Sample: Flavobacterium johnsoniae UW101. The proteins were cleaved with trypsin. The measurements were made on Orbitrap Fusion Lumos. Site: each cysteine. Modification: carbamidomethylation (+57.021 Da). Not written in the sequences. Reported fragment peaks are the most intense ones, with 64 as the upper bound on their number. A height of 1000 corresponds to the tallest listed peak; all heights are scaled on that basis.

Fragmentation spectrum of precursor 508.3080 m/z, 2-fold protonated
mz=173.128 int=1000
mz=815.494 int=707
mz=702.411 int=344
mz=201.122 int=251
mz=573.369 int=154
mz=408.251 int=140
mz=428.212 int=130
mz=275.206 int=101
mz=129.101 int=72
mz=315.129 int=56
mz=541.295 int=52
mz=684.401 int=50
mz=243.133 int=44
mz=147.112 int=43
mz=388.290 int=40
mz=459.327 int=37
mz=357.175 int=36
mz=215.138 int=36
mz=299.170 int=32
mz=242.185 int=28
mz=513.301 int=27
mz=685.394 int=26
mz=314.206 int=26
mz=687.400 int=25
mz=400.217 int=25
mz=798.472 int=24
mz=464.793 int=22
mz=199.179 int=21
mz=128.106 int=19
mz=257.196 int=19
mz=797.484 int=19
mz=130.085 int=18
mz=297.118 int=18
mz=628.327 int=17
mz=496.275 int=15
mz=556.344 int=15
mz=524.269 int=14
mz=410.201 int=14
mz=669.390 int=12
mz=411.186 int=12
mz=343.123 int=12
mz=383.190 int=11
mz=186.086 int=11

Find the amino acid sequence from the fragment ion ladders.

A precursor at m/z 508.3080 with charge 2+ means a neutral mass of 1014.601 Da.

y series, read from the C-terminus, starting from water plus a proton (19.018):
y1 147.112: +128.094 = K
y2 275.206: +128.094 = K
y3 388.290: +113.084 = L/I
y4 459.327: +71.037 = A
y5 573.369: +114.042 = N
y6 702.411: +129.042 = E
y7 815.494: +113.083 = L/I
From the last y ion to the whole peptide (MH+): 200.11 = possibly L/I + S, or T + V

b series, N-terminal end first, starting from the mass of a proton (1.007):
b2 201.122: +200.115 = possibly L/I + S, or T + V
b3 314.206: +113.084 = L/I
b 628.327: +314.121 = possibly Q + W
Step from the last b ion to MH+ less water: 369.27 = a gap that this step does not resolve

Together the steps give <200.115>LENALKK, with each open stretch written as its mass. Any L could be I.

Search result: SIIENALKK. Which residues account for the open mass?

200.115 Da is SI, whose residues add up to 200.116.
The whole peptide comes to 1014.607 Da, against 1014.601 measured.

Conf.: 99%
Peaks accounted for: 129.101 -> y1-H2O; 130.085 -> y1-NH3; 147.112 -> y1; 173.128 -> a2; 186.086 -> int(NA); 201.122 -> b2; 215.138 -> int(IE-CO); 242.185 -> int(LK); 243.133 -> int(IE); 257.196 -> y2-H2O; 275.206 -> y2; 297.118 -> int(ENA-H2O); 299.170 -> int(NAL); 314.206 -> b3; 315.129 -> int(ENA); 357.175 -> int(IEN); 388.290 -> y3; 408.251 -> y7^2; 428.212 -> int(IENA); 459.327 -> y4; 464.793 -> y8^2; 556.344 -> y5-NH3; 573.369 -> y5; 628.327 -> b6; 684.401 -> y6-H2O; 702.411 -> y6; 797.484 -> y7-H2O; 798.472 -> y7-NH3; 815.494 -> y7